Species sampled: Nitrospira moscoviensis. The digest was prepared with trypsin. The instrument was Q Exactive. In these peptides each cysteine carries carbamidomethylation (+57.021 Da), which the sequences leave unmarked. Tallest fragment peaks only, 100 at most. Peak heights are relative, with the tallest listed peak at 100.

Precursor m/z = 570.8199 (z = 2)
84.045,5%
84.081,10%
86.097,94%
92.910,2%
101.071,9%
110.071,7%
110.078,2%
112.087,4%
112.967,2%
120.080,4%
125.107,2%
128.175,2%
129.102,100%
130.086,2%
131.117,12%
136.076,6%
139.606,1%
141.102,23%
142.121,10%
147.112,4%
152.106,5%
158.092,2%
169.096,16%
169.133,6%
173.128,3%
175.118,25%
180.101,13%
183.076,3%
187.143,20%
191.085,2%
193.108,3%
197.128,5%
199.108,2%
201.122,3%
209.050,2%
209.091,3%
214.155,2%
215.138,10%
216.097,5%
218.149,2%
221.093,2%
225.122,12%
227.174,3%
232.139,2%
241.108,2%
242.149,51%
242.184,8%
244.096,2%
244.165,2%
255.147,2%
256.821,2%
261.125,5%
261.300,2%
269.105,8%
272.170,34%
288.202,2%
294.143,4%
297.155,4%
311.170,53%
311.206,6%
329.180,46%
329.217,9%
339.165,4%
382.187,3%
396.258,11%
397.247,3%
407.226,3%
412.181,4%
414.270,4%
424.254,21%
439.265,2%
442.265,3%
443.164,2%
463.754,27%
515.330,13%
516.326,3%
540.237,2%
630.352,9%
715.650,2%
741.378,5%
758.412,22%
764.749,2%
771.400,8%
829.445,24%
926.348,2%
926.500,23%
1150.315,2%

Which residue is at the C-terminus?
R, arginine.

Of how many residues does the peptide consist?
Its length is 10 residues.

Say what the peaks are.
175.118 -> y1 +R, 288.202 -> y2 +I, 515.330 -> y4 +QV, 630.352 -> y5 +D, 758.412 -> y6 +Q, 829.445 -> y7 +A, 926.500 -> y8 +P, 463.754 -> y8²⁺, 215.138 -> b2 +LT, 158.092 -> y1-NH3, 197.128 -> b2-H2O, 187.143 -> a2, 297.155 -> PAQ internal, 412.181 -> PAQD internal, 540.237 -> PAQDQ internal, 84.045 -> imm. Q-NH3, 86.097 -> imm. L/I, 101.071 -> imm. Q, 112.087 -> imm. R-NH3

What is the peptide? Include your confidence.
LTPAQDQVIR
Est. probability: 99%

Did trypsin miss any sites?
Missed cleavages: none.

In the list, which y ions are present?
y1, y2, y4, y5, y6, y7 and y8.